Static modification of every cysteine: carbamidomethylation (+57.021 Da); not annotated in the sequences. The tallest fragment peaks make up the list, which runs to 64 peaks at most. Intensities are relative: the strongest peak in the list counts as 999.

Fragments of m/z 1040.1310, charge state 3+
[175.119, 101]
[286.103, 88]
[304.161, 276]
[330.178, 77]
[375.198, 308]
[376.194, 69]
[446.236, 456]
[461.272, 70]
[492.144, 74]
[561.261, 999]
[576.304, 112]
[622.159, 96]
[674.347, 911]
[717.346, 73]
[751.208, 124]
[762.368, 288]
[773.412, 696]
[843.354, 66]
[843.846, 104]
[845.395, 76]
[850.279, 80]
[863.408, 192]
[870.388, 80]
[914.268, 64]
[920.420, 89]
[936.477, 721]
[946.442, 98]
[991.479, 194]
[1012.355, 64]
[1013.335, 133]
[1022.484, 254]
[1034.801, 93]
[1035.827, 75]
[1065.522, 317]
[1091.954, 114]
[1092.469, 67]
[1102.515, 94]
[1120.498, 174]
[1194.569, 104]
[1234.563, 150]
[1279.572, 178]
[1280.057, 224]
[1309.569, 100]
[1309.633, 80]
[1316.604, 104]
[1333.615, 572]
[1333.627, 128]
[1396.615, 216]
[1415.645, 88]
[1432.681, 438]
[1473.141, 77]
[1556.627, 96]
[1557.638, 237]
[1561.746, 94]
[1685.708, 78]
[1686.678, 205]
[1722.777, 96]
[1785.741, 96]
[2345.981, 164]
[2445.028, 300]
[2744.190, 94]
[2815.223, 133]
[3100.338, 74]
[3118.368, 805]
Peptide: VTFLDGETGAENVVECSDEEYVLDAAER with an M+1 precursor, probability 0.50
Neutral mass: 3117.371 Da (M+1 peak)
Peak identities: y1 (175.119), y2 (304.161), b3-H2O (330.178), y3 (375.198), y4 (446.236), b4 (461.272), y5 (561.261), b5 (576.304), y6 (674.347), b7 (762.368), y7 (773.412), y14(2+) (843.354), b8-H2O (845.395), b8 (863.408), b9 (920.420), y8 (936.477), b10 (991.479), y9 (1065.522), b11-H2O (1102.515), b11 (1120.498), y10 (1194.569), b12 (1234.563), y11 (1309.569), b13-NH3 (1316.604), b13 (1333.627), y12 (1396.615), b14-NH3 (1415.645), b14 (1432.681), y13 (1556.627), y13+i (1557.638), b15 (1561.746), y14 (1685.708)

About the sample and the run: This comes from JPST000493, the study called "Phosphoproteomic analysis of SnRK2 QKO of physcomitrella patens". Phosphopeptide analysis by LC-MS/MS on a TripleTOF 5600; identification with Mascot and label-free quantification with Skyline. The sample: organism: Physcomitrella patens. The digestion used trypsin. The instrument used was TripleTOF 5600.